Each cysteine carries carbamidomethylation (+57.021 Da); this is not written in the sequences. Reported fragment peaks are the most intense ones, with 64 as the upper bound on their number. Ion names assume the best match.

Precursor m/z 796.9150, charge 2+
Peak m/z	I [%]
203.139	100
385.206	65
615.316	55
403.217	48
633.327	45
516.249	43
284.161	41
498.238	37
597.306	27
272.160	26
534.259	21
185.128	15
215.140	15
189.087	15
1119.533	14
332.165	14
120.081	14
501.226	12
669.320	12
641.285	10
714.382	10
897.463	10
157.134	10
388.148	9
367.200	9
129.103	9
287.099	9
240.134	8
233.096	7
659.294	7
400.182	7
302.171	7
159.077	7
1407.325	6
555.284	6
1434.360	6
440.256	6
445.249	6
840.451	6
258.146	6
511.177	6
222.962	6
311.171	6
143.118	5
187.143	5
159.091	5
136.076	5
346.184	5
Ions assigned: 203.139 [y2], 189.087 [b2], 302.171 [b3], 403.217 [b4], 534.259 [b5], 633.327 [b6], 1119.533 [b11], 185.128 [y2-18], 284.161 [b3-18], 385.206 [b4-18], 516.249 [b5-18], 615.316 [b6-18], 714.382 [b7-18], 159.077 [int SA], 187.143 [int TI-28], 215.140 [int TI], 233.096 [int TM], 240.134 [int GIS-18], 258.146 [int GIS], 272.160 [int ISA], 287.099 [int NDG], 332.165 [int TMV], 388.148 [int TNDG], 400.182 [int NDGI], 445.249 [int ITMV]
Peptide: STITMVVTNDGISALA (0.90)
Backbone bonds with an ion: 7 of 15 | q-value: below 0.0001 | Taxon: Nitrososphaera viennensis | Precursor neutral mass: 1591.815 Da | Order not shown by the fragments: S1-T2, V7-G11, I12-A14, L15-A16

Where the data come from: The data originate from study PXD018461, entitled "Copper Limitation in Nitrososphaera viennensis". Taxon: Nitrososphaera viennensis EN76. Conditions of this sample: strain: EN76; material: cells; treatment: copper limitation (TETA chelator); time: 13 days; extract: TRIzol protein extract. Proteolytic enzyme: trypsin. Note that the instrument was Q Exactive Plus. These are deconvoluted peaks, so an ion of higher charge, the precursor included, can appear at its 1+ m/z.